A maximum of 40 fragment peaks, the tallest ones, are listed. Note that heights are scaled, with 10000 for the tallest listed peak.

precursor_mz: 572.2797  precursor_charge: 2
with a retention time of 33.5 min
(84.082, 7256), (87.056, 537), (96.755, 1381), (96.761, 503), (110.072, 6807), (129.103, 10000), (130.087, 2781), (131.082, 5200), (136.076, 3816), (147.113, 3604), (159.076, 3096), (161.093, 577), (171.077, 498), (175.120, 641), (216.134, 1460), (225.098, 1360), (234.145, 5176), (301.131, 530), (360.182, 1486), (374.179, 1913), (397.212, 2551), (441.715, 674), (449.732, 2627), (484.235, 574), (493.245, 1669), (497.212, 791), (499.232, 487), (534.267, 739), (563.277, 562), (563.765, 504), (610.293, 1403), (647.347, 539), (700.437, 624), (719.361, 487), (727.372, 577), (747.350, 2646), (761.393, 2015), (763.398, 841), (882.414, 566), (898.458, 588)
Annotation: y_1-H2O 129.103, Imm-K-NH3 84.082, Imm-H 110.072, a_2 131.082, y_2 234.145, Imm-Y 136.076, y_1 147.113, b_2 159.076, y_1-NH3 130.087, b_7 747.350, y_7²⁺ 449.732, y_3 397.212, y_6 761.393, b_7²⁺ 374.179, y_8²⁺ 493.245, y_2-H2O 216.134, b_6 610.293, int. SH 225.098, b_5 497.212, y_4 534.267, y_7 898.458, y_8-H2O²⁺ 484.235, parent-H2O²⁺ 563.277, y_5 647.347, Imm-N 87.056, int. HY 301.131, parent-NH3²⁺ 563.765, b_9²⁺ 499.232, a_7 719.361
Hits:
* SASHNLHYSK, probability 99%
Theoretical neutral mass: 1142.5469 Da
Precursor mass error: -1.8 ppm
Protein: thioredoxin-dependent peroxiredoxin (TRIADDRAFT_37785, B3RX50)
Position in protein: 41-50
Order not shown by the fragments: S1-A2

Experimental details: Species sampled: Trichoplax sp. H2. Conditions of this sample: material: whole animals. Proteins were subjected to digestion with trypsin. How were the spectra acquired? On Q Exactive, using HCD.